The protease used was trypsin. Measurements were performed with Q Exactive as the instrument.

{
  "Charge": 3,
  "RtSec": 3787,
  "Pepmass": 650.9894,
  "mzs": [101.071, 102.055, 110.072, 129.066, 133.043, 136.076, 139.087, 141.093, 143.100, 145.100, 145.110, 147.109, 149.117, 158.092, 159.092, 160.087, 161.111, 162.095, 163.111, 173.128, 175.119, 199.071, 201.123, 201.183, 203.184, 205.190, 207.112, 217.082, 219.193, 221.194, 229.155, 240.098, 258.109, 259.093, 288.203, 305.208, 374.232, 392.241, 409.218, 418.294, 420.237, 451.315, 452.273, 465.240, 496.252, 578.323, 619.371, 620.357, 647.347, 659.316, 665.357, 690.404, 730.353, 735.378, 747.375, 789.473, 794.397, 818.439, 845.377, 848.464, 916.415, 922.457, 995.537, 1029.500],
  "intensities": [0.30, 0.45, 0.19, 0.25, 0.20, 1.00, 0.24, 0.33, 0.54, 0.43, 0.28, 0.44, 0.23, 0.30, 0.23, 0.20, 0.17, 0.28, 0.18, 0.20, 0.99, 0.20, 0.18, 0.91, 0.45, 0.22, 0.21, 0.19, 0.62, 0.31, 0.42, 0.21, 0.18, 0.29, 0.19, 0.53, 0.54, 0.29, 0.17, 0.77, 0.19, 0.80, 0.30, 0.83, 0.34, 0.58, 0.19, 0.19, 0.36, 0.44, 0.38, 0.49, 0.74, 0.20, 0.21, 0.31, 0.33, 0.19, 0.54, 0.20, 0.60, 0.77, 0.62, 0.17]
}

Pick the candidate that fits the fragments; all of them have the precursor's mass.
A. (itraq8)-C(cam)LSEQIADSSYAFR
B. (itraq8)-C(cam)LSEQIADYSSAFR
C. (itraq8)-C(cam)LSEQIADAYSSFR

Candidate C.

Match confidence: secure, 99%
Peaks accounted for: 101.071 (Q immonium), 102.055 (E immonium), 133.043 (C(cam) immonium), 136.076 (Y immonium), 158.092 (y_1-NH3), 175.119 (y_1), 258.109 (int. ADA), 409.218 (y_3), 465.240 (b_1), 496.252 (y_4), 578.323 (b_2), 647.347 (b_3-H2O), 659.316 (y_5), 665.357 (b_3), 730.353 (y_6), 794.397 (b_4), 845.377 (y_7), 916.415 (y_8), 922.457 (b_5), 1029.500 (y_9)